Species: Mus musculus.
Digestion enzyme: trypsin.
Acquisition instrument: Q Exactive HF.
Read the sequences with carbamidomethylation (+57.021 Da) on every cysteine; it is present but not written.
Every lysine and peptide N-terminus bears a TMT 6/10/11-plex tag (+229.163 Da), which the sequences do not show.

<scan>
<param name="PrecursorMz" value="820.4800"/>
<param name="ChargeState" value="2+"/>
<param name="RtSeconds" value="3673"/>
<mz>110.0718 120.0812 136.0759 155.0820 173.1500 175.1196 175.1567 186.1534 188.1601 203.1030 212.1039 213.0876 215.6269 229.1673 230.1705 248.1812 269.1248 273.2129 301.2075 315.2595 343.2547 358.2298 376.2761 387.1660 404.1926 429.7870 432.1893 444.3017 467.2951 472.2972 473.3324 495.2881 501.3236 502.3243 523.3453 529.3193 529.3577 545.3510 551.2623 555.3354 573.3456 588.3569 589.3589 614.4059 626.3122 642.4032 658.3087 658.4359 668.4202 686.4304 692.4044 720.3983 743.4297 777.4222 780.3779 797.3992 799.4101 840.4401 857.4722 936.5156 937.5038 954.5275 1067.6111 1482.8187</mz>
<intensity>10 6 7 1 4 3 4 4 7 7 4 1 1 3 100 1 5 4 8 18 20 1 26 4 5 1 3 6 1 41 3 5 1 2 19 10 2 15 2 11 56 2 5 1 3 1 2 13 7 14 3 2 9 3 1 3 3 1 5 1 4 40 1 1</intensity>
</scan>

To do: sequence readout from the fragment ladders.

Since the precursor at m/z 820.4800 has charge 2+, its neutral mass is 1638.945 Da.

y ladder from the C-terminus, baseline water + proton = 19.018:
y1 376.2761: +357.2583 = K(+229.16)
y2 523.3453: +147.0692 = F
y4 743.4297: +220.0844 = a gap consistent with G + Y
y5 857.4722: +114.0425 = N
y7 1067.6111: +210.1389 = a gap consistent with L/I + P
End of the y ladder to MH+: 572.34 = a gap of unknown composition

b ladder (N-terminus first), start = proton (1.007):
b1 343.2547: +342.2474 = L/I with the terminal +229.16
b2 472.2972: +129.0425 = E
b3 573.3456: +101.0484 = T
b4 686.4304: +113.0848 = L/I

Between the cleavages of b 686.4304 and y 857.4722, by the precursor mass: 97.06 = P

These steps get as far as LETLPN<gap 220.0844>FK, leaving the gaps open. L stands for leucine or isoleucine, which have the same mass.

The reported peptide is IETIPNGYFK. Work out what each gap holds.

220.0844: GY, 220.085 by calculation
Total: 1638.939 Da calculated, 1638.945 Da from the precursor.

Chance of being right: 0.99
Peak annotations:
376.28 y(1) +K
523.35 y(2) +F
743.43 y(4) +GY
857.47 y(5) +N
1067.61 y(7) +IP
343.25 b(1) +I
472.30 b(2) +E
573.35 b(3) +T
686.43 b(4) +I
840.44 y(5)-NH3
555.34 b(3)-H2O
668.42 b(4)-H2O
315.26 a(1)
444.30 a(2)
545.35 a(3)
658.44 a(4)
212.10 int. PN
269.12 int. PNG
432.19 int. PNGY
120.08 F immonium
136.08 Y immonium
230.17 whole tag